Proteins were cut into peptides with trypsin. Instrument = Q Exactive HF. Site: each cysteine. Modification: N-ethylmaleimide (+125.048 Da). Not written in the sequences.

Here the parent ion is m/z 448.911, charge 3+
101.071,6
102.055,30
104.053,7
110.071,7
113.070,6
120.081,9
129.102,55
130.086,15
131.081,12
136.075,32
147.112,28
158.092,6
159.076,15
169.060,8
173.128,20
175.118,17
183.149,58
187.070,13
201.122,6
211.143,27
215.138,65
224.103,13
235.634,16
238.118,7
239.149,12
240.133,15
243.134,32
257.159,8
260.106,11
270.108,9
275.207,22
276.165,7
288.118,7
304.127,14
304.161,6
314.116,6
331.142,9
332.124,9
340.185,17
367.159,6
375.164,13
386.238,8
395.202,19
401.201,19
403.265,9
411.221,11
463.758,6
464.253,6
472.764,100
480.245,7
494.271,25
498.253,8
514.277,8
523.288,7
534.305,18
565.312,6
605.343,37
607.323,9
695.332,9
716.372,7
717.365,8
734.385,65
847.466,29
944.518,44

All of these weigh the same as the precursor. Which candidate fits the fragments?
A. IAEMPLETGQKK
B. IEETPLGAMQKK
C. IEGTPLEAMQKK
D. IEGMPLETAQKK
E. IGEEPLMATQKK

(C)
Ion types: b and y; matched: 3 for A, 6 for B, 13 for C, 5 for D and 4 for E.

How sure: near certain
Annotation:
y8^2 472.76
y6 734.39
a2 215.14
int PL-28 183.15
y1-18 129.10
y8 944.52
y5 605.34
b2 243.13
immonium E 102.06
y7 847.47
y1 147.11
int PL 211.14
y2 275.21
b4 401.20
y4 534.31
int PLE 340.19
y1-17 130.09
int GT 159.08
int EG 187.07
int GT-28 131.08
int PLEA 411.22
int MQ 260.11
int EGT-18 270.11
y3 403.27
int AMQ 331.14
int EAM 332.12
y9-18^2 514.28
int EG-18 169.06
int QK 257.16
b5 498.25
y3-17 386.24
y9^2 523.29
b5-18 480.25
immonium M 104.05
int EGT 288.12
y6-18 716.37
y8-18^2 463.76
y8-17^2 464.25
immonium Q 101.07
int EAM-18 314.12